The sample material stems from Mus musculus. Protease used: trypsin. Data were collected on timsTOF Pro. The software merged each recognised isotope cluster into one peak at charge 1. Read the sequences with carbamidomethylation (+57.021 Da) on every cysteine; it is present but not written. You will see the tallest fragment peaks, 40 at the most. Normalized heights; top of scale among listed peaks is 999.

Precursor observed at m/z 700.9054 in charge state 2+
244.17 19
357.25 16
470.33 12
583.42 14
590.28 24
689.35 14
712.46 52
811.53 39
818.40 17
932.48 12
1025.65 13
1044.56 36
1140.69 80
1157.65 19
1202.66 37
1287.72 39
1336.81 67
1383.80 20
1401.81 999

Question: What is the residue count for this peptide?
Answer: It contains 11 residues.

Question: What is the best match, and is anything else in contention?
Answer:
- LM(ox)DK(hib)VELLLPK | probable

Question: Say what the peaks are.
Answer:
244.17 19 y2
357.25 16 y3
470.33 12 y4
583.42 14 y5
590.28 24 b4
689.35 14 b5
712.46 52 y6
811.53 39 y7
818.40 17 b6
932.48 12 ?
1025.65 13 y8
1044.56 36 b8
1140.69 80 y9
1157.65 19 b9
1202.66 37 ?
1287.72 39 y10
1336.81 67 ?
1383.80 20 ?
1401.81 999 ?

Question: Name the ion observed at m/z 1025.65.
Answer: The ion observed at m/z 1025.65 is y8. It represents the last 8 residues (KVELLLPK), charge 1+.

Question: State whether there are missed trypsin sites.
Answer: No missed sites.

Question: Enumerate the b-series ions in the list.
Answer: b4, b5, b6, b8 and b9.

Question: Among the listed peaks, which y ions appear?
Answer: y2, y3, y4, y5, y6, y7, y8, y9 and y10.